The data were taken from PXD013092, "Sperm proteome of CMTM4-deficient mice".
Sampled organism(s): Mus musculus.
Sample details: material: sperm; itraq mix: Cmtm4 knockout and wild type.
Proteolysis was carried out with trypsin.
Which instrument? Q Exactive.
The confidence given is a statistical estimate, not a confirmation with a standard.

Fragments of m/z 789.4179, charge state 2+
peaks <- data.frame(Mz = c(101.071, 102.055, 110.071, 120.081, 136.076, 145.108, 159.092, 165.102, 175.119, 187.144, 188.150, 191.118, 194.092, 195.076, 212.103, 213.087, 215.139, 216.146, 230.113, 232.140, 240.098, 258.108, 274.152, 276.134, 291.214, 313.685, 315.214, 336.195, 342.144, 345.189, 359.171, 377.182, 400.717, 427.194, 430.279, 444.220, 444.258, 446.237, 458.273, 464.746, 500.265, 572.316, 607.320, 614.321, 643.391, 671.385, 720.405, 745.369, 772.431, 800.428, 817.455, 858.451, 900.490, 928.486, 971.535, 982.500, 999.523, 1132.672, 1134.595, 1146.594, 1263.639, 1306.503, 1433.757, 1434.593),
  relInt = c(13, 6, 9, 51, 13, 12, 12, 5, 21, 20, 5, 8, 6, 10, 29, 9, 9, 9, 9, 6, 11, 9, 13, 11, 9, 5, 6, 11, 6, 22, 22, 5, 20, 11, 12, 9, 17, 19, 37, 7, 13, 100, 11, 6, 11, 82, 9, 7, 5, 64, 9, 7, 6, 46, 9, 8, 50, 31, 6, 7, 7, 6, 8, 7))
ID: [+144.1021]-AVEYLLMGIPGDR
Confidence in the match: fairly confident
Close rivals: none close
Calculated mass: 1576.8405 Da | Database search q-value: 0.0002 | From protein: UV excision repair protein RAD23 homolog B (Rad23b, P54728) | Protein's organism: Mus musculus | Neutral mass: 1576.821 Da
Annotated peaks: 175.119 (y1); 444.258 (b3); 136.076 (immonium Y); 145.108 (cleaved tag); 427.194 (y4-NH3); 607.320 (b4); 216.146 (b1); 971.535 (y9); 444.220 (y4); 720.405 (b5); 858.451 (y8); 745.369 (y7); 1263.639 (y11); 102.055 (immonium E); 614.321 (y6); 1134.595 (y10); 315.214 (b2); 188.150 (a1)